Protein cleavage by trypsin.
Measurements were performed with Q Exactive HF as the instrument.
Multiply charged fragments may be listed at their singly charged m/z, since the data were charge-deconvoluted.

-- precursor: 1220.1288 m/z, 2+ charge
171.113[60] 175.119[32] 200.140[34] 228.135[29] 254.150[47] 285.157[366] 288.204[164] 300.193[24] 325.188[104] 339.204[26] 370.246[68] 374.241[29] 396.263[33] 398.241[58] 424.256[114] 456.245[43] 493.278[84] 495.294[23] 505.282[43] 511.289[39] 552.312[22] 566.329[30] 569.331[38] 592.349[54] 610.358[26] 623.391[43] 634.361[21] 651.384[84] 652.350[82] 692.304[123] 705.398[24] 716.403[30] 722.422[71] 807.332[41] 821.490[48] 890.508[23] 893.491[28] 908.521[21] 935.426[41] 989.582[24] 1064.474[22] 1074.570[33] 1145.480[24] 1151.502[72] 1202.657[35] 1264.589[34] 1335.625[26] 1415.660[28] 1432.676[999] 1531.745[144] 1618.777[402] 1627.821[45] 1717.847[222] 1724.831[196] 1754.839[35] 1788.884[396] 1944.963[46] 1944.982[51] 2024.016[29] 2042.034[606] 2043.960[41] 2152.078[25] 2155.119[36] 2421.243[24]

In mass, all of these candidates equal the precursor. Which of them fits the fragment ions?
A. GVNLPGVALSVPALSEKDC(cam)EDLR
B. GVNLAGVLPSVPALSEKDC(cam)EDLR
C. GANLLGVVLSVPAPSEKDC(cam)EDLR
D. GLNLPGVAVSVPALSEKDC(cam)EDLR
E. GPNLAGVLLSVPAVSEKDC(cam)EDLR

Option D. Compare the matched b and y ions: 15 for A, 15 for B, 8 for C, 27 for D and 10 for E.

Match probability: 99%
Explained peaks:
b2+	171.113
y1+	175.119
internal LN-CO	200.140
internal LN	228.135
internal PGV	254.150
b3+	285.157
y2+	288.204
internal NLP	325.188
a4+	370.246
b4+	398.241
internal PGVAV	424.256
b5+	495.294
internal PGVAVS	511.289
b6+	552.312
a7+	623.391
b7-NH3+	634.361
b7+	651.384
y5+	692.304
b8-NH3+	705.398
b8+	722.422
y6+	807.332
b9+	821.490
b10-H2O+	890.508
b10+	908.521
y7+	935.426
b11-H2O+	989.582
y8+	1064.474
y9+	1151.502
y10+	1264.589
y11+	1335.625
y12-NH3+	1415.660
y12+	1432.676
y13+	1531.745
y14+	1618.777
y15+	1717.847
y16+	1788.884
y18+	1944.963
y19-H2O+	2024.016
y19+	2042.034
b21+	2152.078
y20+	2155.119